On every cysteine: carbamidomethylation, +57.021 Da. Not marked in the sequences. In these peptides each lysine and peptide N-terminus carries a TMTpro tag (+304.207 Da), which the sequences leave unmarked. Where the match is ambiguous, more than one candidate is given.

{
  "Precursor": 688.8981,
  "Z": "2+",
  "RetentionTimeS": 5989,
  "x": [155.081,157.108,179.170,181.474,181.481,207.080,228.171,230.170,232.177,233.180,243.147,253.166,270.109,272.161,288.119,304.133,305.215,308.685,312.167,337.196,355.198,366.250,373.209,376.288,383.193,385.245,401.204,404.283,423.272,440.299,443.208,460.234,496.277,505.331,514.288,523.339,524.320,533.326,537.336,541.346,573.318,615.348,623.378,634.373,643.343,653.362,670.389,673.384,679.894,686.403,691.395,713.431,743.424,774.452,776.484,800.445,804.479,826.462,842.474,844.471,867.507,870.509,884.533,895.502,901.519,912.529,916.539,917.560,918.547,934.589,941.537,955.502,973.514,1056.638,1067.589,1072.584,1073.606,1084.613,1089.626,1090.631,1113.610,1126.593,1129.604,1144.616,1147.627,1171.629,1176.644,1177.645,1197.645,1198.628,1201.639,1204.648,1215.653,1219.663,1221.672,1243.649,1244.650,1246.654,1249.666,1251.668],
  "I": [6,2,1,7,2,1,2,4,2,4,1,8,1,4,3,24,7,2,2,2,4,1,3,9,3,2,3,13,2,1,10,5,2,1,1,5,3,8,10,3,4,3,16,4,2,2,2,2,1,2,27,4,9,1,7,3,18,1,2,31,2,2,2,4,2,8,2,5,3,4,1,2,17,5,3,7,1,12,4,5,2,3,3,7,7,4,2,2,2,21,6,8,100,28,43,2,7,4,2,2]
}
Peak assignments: y2 +GM 207.080 | y3 +P 304.133 | y4 +R 460.234 | y5 +L 573.318 | y6 +I 686.403 | y7 +G 743.424 | y8 +T 844.471 | y9 +E 973.514 | b1 +V 404.283 | b2 +E 533.326 | b3 +T 634.373 | b4 +G 691.395 | b5 +I 804.479 | b6 +L 917.560 | b7++ +R 537.336 | y4-NH3 443.208 | y8-H2O 826.462 | y9-H2O 955.502 | b4-H2O 673.384 | b7-NH3 1056.638 | a1 376.288 | a2 505.331 | a5 776.484 | precursor-H2O++ 679.894 | internal-ETG-H2O 270.109 | internal-TGI 272.161 | internal-ETG 288.119 | internal-TGIL 385.245 | internal-ETGI 401.204 | internal-GILR 440.299 | cleaved tag 305.215
Rank 1: VETGILRPGM, 0.99
PTMs: only the fixed ones
Monoisotopic mass: 1375.7818 Da
Precursor error: -0.1 ppm
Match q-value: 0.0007
Peptide ends: one end was not made by the enzyme
Order not fixed by the main ion series: G9-M10

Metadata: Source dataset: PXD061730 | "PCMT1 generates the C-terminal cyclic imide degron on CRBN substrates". The study's record names Homo sapiens and Mus musculus. The study tests whether the enzyme PCMT1 forms the C-terminal cyclic imide degron recognised by cereblon (CRBN), and how PCMT1 and CRBN regulate substrates such as GLUL and PPA1. The deposited runs are high-pH fractions of one TMT-multiplexed proteome of hippocampus from wild-type and Crbn knockout mice, with 4 mice per genotype. Urea lysis, reduction and alkylation, methanol-chloroform precipitation, Lys-C/trypsin digestion, TMTpro 16-plex labelling, high-pH reverse-phase fractionation into 20 pooled fractions, LC-MS/MS on an Orbitrap Eclipse. The sample: run type: fraction series; material: hippocampus; tmt channels: wild type and Crbn knockout mice (4 each); fraction: 7. The proteins were cleaved with trypsin. Tandem mass spectra were obtained on Orbitrap Eclipse by means of HCD fragmentation.